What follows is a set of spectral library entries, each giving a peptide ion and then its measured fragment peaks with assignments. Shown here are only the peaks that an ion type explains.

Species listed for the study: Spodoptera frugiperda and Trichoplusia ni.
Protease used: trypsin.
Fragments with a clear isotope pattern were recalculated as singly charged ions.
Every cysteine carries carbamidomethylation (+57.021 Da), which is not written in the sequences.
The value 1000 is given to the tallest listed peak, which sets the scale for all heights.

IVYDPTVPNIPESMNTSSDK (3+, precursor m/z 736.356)
129.102 14 y1-H2O+
181.097 32 int(PT-H2O)
184.108 16 int(PN-CO)
185.165 88 a2+
199.108 53 int(PT)
212.103 201 int(PN)
213.160 67 b2+
227.103 45 int(PE)
280.166 71 int(PTV-H2O)
296.125 24 int(DPT-H2O)
298.176 28 int(PTV)
314.135 32 int(DPT)
325.187 73 int(PNI)
413.202 12 int(DPTV)
436.205 28 y4+
491.255 46 b4+
509.272 17 int(PTVPN)
537.252 29 y5+
539.236 21 y10-H2O++
622.358 14 int(PTVPNI)
651.297 56 y6+
671.340 24 b6-H2O+
689.353 52 b6+
770.411 71 b7-H2O+
782.338 44 y7+
788.421 148 b7+
869.366 176 y8+
980.403 31 y9-H2O+
998.413 84 y9+
1077.449 38 y10-H2O+
1078.437 35 y10-NH3+
1095.463 1000 y10+
1208.552 22 y11+
1419.645 98 y13+
Probability correct: 99%